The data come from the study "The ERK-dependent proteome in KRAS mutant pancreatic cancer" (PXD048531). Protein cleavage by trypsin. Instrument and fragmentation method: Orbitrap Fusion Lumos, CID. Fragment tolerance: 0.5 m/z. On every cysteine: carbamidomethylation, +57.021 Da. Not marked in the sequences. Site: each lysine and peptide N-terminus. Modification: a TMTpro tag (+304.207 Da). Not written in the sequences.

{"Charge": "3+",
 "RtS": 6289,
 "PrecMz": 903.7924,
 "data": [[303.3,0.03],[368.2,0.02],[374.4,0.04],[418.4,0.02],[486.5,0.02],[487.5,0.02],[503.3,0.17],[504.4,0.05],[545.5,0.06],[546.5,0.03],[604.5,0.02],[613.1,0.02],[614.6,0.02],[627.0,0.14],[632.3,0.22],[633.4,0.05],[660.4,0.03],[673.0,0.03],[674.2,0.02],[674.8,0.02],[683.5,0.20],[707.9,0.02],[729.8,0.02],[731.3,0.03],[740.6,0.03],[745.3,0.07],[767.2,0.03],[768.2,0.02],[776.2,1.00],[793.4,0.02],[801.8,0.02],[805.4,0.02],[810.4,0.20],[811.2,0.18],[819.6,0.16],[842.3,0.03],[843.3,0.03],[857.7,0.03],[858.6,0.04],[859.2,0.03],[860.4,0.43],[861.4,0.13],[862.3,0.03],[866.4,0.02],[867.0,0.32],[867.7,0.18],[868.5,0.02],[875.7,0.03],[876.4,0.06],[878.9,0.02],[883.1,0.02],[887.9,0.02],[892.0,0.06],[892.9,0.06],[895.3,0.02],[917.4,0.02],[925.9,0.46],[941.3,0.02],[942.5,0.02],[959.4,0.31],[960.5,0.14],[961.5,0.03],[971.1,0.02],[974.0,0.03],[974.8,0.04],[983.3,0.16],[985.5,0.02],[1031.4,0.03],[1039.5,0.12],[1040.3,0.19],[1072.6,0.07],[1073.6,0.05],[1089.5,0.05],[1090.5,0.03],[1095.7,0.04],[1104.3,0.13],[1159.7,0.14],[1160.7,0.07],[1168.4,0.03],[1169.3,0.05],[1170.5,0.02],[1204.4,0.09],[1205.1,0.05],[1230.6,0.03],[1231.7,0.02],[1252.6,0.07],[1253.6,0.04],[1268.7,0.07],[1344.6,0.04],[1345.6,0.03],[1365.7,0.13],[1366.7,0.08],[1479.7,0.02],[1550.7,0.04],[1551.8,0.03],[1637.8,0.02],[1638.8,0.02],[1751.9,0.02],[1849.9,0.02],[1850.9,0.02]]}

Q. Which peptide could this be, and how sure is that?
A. LQNAENDYINASLVDIEEAQR
Chance of being right: 99%

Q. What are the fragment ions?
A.
776.2 → b11^2
925.9 → y16^2 or b14^2
860.4 → y7
867.0 → b13-18^2
959.4 → y8
632.3 → y5
683.5 → b9^2
810.4 → b12-18^2
503.3 → y4
983.3 → b15^2
819.6 → b12^2
1159.7 → y10 or b18-18^2
627.0 → b8^2
960.5 → y8 isotope
861.4 → y7 isotope
1104.3 → b17^2
1365.7 → b9
1039.5 → b16^2
1204.4 → b19^2
1366.7 → b9 isotope
1252.6 → b8
745.3 → y6
633.4 → y5 isotope
504.4 → y4 isotope
1089.5 → b7
374.4 → y3
1550.7 → b11
1253.6 → b8 isotope
1344.6 → y12
1551.8 → b11 isotope
740.6 → b10^2
1345.6 → y12 isotope
974.0 → b15-18^2
673.0 → y12^2
660.4 → b3
1090.5 → b7 isotope
1230.6 → y11
1637.8 → b12
942.5 → y8-17
1638.8 → b12 isotope
1479.7 → b10
1231.7 → y11 isotope
418.4 → b1